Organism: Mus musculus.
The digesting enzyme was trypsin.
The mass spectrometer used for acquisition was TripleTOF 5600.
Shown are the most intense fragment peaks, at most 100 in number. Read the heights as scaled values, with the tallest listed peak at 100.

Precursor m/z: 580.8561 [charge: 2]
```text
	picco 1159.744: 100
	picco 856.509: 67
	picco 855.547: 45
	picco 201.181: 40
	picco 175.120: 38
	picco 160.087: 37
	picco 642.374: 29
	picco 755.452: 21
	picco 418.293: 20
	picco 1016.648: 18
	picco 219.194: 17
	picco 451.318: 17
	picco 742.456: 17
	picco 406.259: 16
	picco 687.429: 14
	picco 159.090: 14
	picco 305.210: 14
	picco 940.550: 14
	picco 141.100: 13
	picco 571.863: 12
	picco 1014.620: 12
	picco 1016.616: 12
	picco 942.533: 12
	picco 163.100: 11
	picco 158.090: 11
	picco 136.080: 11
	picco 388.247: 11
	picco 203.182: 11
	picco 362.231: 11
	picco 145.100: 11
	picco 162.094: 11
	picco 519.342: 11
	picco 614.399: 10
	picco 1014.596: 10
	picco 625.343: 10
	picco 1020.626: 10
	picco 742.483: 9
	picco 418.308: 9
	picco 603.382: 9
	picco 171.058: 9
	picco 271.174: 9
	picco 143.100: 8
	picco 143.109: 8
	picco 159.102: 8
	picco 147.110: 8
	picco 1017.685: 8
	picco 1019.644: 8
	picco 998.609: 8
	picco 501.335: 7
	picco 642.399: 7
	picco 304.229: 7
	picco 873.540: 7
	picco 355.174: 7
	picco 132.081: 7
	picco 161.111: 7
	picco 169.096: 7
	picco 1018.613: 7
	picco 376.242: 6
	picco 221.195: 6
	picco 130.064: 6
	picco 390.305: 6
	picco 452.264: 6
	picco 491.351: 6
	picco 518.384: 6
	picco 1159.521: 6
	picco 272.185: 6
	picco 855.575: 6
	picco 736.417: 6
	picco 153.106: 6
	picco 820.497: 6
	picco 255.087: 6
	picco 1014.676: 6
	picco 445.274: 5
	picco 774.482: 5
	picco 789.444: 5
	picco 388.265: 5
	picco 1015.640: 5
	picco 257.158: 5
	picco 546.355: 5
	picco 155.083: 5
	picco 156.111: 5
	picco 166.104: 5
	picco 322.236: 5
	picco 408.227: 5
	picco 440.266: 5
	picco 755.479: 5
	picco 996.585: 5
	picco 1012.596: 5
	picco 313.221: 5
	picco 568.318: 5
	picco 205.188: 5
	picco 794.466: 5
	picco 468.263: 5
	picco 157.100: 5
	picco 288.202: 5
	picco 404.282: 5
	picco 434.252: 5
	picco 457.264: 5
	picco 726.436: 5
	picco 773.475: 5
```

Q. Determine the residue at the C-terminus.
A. Residue: arginine (R).

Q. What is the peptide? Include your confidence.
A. [+304.2054]-TLPAWIR 95%

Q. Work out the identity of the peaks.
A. y1 (175.120); y2 (288.202); y5 (642.374); y6 (755.452); b1 (406.259); b2 (519.342); b4 (687.429); y1-NH3 (158.090); y2-NH3 (271.174); y5-NH3 (625.343); b2-H2O (501.335); a2 (491.351); immonium W (159.090); tag ion (305.210)

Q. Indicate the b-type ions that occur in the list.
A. b1, b2 and b4.

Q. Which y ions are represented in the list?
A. y1, y2, y5 and y6.